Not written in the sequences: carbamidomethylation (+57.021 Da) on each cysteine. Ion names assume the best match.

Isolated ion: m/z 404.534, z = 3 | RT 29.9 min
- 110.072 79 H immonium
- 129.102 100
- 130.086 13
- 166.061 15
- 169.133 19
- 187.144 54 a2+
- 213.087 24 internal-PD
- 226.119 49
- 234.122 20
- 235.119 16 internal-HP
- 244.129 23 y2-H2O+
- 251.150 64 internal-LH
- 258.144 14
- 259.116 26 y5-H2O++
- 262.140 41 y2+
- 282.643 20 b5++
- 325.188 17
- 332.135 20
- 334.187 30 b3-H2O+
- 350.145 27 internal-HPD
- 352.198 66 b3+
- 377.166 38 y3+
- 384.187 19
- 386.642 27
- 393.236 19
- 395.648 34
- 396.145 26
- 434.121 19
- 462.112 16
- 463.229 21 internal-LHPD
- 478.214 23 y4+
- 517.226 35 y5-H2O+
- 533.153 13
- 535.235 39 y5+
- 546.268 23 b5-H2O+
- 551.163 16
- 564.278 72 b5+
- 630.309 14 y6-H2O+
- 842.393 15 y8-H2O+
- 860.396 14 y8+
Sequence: TLHPDLGTDKD, secure
Theoretical neutral mass: 1210.5830 Da | Bond coverage: 6 of 10 | Protein's organism: Homo sapiens | Observed mass: 1210.580 Da

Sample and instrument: Material from Homo sapiens was analysed. Frag. method: HCD.